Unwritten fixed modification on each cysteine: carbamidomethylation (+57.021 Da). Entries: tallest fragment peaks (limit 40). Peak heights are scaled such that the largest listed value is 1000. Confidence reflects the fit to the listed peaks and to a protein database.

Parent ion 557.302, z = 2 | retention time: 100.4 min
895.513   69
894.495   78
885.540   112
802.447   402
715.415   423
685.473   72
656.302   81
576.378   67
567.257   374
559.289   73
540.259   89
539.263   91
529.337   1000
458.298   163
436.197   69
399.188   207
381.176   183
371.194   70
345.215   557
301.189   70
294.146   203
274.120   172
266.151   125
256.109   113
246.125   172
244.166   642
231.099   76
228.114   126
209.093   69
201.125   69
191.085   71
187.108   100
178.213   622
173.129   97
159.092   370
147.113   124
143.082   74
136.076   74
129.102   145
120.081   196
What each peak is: y(1)-H2O (129.10), y(1) (147.11), imm(W) (159.09), int. TV-CO (173.13), int. VS (187.11), int. TV (201.13), y(2) (244.17), int. SW-CO (246.13), int. SW-H2O (256.11), int. SW (274.12), b(3)-H2O (294.15), y(3) (345.22), a(4) (371.19), b(4)-H2O (381.18), b(4) (399.19), y(4) (458.30), y(5) (529.34), b(5)-H2O (567.26), b(6) (656.30), y(6) (715.42), y(7) (802.45)
First choice: [Gln->pyro-Glu]-QTVSWAITPK (0.99)
Modified residues: cyclisation to pyroglutamate on the N-terminus | Monoisotopic mass: 1112.5866 Da | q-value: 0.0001 | Measured neutral mass: 1112.589 Da | Order not fixed by the main ion series: Q1-V3

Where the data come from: The biological source of the sample is Macaca mulatta. Sample conditions: material: depleted plasma; health: cortical injury of primary motor cortex; time: 14 days after injury (before second infusion). Enzyme: trypsin. Measured on Orbitrap Fusion Lumos (HCD).